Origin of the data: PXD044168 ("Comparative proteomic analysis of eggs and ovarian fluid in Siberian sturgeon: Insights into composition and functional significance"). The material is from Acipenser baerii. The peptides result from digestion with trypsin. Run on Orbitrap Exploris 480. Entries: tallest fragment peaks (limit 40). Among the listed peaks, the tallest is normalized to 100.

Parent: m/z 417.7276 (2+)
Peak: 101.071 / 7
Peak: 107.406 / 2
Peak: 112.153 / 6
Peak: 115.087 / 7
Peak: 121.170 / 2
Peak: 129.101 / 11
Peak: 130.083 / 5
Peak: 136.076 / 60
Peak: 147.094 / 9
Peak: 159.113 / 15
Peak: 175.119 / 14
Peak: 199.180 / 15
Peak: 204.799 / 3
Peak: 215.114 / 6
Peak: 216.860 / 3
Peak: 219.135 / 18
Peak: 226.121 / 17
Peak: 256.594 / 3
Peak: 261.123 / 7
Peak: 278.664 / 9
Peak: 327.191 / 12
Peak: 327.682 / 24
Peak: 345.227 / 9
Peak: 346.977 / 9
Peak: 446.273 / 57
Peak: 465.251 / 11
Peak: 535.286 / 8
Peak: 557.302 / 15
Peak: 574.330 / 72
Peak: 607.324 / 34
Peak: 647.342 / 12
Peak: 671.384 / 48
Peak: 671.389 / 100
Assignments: y1 175.119, y3 345.227, y4 446.273, y5 574.330, y6 671.384, b2 261.123, y2-NH3 215.114, y5-NH3 557.302, y5-H2O^2 278.664, y6-H2O^2 327.191, y6-NH3^2 327.682, immonium Q 101.071, immonium Y 136.076
Proposed sequence: YPQTIGR [99%]
Calculated monoisotopic mass: 833.4396 Da
Share of listed intensity explained: 54%
Backbone bonds with an ion: 5 of 6
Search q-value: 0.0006
From protein: KxDL motif-containing protein 1 (EOD39_2013, A0A444U4S8)
Measured neutral mass: 833.441 Da
Residues whose order the peaks leave open: I5-G6